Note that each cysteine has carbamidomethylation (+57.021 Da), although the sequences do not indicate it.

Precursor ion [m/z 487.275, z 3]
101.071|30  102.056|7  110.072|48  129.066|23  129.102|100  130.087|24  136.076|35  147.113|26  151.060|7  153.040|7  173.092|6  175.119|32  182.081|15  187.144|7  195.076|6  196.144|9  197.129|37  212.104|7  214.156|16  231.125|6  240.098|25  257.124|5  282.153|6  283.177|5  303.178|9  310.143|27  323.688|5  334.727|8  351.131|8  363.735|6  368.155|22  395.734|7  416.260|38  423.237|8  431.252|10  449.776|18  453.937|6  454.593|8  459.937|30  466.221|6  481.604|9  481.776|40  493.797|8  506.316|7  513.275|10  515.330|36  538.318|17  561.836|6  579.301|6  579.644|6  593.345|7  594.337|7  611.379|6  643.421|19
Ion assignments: 101.07 = a1, 175.12 = y1, 240.10 = b2-NH3, 257.12 = b2, 303.18 = y2, 363.74 = y6-CH4SO++, 368.16 = b3-NH3, 395.73 = y6++, 416.26 = y3, 431.25 = y7++, 449.78 = y8-CH4SO++, 481.78 = y8++, 506.32 = y9-CH4SO++, 515.33 = y4, 538.32 = y9++, 593.35 = y10-H2O++, 643.42 = y5
Suggested sequence: QQQLTAM[Oxidation]KVIQR
Posterior probability: 50%
Other contenders: QQQLTAM[Oxidation]KVLQR - 50%
Mass alone cannot separate the I and L versions.
Precursor neutral mass: 1458.803 Da

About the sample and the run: Sampled organism(s): Homo sapiens. Recorded for this sample: strain: 5-8F nasopharyngeal carcinoma cell line; material: cell lysate; health: nasopharyngeal carcinoma; extract: anti-EphA2 co-immunoprecipitate, SDS-PAGE in-gel tryptic digest. Enzyme used for proteolysis: trypsin. MS instrument: Q Exactive | fragmentation: HCD.